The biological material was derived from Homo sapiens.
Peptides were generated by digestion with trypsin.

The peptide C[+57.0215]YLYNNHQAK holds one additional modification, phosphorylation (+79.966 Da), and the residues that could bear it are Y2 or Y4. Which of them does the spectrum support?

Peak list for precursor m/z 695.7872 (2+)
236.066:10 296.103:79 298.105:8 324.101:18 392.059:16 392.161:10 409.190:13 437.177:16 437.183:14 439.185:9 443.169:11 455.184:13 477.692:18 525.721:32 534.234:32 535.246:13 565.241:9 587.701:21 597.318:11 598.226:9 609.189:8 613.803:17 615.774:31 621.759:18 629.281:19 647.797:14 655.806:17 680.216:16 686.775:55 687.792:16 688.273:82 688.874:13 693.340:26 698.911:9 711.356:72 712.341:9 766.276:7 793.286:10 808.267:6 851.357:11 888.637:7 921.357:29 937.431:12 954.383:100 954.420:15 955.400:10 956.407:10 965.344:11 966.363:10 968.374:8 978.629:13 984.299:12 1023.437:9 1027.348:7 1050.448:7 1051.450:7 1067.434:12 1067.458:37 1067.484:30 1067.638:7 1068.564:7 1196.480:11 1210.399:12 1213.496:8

The modification is assigned to Y4: C[+57.0215]YLY[+79.9663]NNHQAK. Fits Y4, not Y2: y8++ at 534.234, y7 at 954.383 and y8 at 1067.458.

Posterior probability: 0.99
Annotated peaks: 296.103 = a2, 324.101 = b2, 409.190 = a3, 437.183 = b3, 477.692 = y7++, 525.721 = y8-NH3++, 534.234 = y8++, 597.318 = y5, 615.774 = y9++, 680.216 = b4, 686.775 = precursor-H2O++, 711.356 = y6, 954.383 = y7, 1027.348 = b7-H2O, 1050.448 = y8-NH3, 1051.450 = y8-NH3 iso1, 1067.458 = y8, 1213.496 = y9-NH3